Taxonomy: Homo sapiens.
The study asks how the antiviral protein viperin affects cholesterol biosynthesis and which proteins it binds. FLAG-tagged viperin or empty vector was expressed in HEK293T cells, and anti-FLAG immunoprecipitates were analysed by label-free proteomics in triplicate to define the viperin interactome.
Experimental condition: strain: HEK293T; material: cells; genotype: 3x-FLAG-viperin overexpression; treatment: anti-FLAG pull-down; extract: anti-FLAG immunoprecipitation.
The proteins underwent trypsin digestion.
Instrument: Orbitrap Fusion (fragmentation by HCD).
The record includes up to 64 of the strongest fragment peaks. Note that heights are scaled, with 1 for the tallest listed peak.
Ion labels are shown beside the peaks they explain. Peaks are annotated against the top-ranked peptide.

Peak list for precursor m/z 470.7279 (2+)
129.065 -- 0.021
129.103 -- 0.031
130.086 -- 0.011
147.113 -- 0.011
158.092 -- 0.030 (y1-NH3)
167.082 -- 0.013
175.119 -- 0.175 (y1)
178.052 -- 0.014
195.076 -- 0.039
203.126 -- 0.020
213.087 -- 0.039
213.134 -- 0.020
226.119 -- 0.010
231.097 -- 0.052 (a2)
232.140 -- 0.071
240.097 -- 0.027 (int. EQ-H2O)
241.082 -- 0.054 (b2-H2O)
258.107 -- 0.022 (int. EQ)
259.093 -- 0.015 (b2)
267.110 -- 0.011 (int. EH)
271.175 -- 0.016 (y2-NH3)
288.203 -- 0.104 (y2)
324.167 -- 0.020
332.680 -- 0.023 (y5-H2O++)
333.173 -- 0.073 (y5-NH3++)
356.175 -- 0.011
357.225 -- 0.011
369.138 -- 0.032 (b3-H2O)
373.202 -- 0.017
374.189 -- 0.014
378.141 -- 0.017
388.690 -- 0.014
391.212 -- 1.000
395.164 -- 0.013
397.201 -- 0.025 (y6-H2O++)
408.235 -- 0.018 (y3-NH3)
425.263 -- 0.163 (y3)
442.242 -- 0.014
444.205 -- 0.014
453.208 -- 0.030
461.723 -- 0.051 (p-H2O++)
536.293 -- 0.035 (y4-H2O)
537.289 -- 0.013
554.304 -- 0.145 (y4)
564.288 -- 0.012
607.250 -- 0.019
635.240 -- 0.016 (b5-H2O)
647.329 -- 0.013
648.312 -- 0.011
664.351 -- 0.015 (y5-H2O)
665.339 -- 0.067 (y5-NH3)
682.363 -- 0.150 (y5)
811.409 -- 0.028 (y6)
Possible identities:
- EEQEHLR: firm
PTMs: none
Formula: C38H61N13O15
Monoisotopic mass: 939.4410 Da
Intensity explained: 47%
Cleavages seen: 6 of 6
Protein: Nucleolar protein 14 (NOP14, P78316)
Taxon: Homo sapiens
Measured neutral mass: 939.441 Da
Order taken from the database: none